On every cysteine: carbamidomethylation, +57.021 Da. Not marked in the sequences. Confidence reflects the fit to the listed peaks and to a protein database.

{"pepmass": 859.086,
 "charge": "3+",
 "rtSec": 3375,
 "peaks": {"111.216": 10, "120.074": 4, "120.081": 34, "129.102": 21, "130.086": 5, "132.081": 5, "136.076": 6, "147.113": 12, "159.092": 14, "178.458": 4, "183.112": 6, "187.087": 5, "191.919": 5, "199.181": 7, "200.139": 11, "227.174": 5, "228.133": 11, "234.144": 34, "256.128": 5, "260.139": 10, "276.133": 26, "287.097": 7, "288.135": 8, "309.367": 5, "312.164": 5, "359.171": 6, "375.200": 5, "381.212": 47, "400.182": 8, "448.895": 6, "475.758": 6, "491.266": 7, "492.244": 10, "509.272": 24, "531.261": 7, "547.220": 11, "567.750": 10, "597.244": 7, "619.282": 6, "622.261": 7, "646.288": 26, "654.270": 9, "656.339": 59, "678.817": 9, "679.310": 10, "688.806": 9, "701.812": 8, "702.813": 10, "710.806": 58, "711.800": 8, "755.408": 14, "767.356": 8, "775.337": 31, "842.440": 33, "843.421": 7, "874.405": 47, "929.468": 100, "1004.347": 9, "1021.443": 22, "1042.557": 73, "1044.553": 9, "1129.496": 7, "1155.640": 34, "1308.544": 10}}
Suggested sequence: TWSRDEVM[+15.9949]GDNLLLSSVFQFSK
P(correct): 99%
Competing matches: n/a
Theoretical neutral mass: 2574.2424 Da
Peak identities: 147.113: y1, 234.144: y2, 381.212: y3, 509.272: y4, 656.339: y5, 755.408: y6, 842.440: y7, 929.468: y8, 1042.557: y9, 1155.640: y10, 288.135: b2, 531.261: b4, 646.288: b5, 775.337: b6, 874.405: b7, 1021.443: b8, 597.244: b10(2+), 654.270: b11(2+), 710.806: b12(2+), 767.356: b13(2+), 129.102: y1-H2O, 130.086: y1-NH3, 491.266: y4-H2O, 492.244: y4-NH3, 1129.496: b10-CH4SO, 701.812: b12-H2O(2+), 260.139: a2, 199.181: LL-CO internal, 200.139: NL-CO internal, 227.174: LL internal, 228.133: NL internal, 276.133: FQ internal, 287.097: GDN internal, 375.200: VFQ internal, 400.182: GDNL internal, 120.081: immonium F, 159.092: immonium W

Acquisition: Species: Homo sapiens. The protein sample was treated with trypsin for digestion. The experiment used HCD for fragmentation.